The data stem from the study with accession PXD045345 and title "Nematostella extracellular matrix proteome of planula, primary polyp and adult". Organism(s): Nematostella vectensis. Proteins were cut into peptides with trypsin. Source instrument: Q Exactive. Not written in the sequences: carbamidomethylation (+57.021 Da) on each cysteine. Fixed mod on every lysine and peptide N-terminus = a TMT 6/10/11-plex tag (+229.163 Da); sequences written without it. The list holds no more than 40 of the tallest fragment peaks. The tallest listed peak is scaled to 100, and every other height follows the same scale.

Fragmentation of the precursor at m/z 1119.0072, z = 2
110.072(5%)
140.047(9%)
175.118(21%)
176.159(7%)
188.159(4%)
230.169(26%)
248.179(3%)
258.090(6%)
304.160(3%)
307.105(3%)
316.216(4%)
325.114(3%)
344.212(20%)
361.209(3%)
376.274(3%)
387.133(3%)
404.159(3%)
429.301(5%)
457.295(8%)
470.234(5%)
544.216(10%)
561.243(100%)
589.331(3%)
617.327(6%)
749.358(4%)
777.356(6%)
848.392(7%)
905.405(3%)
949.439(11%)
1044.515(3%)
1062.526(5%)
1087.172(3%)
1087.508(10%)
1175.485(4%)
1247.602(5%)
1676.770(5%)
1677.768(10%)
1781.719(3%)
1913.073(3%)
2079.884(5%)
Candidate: NLCCATIGQAWGN(+0.98)PCER
Match confidence: 99%
Formula: C89[13C]4H146N27[15N]O30S3; Monoisotopic mass: 2236.0026 Da; Precursor mass error: -1.2 ppm; Backbone bonds with an ion: 11 of 16; Protein match: Uncharacterized protein (NEMVEDRAFT_v1g11770, A7SBY8); Species: Nematostella vectensis; Precursor neutral mass: 2236.000 Da
Peaks accounted for: y1 175.118, whole tag 230.169, internal PC 258.090, y2 304.160, a1 316.216, b1 344.212, internal PCE 387.133, a2 429.301, b2 457.295, y4-NH3 544.216, y4 561.243, a3 589.331, b3 617.327, a4 749.358, b4 777.356, b5 848.392, b6 949.439, b7-H2O 1044.515, b7 1062.526, y10 1175.485, b9 1247.602, b13 1676.770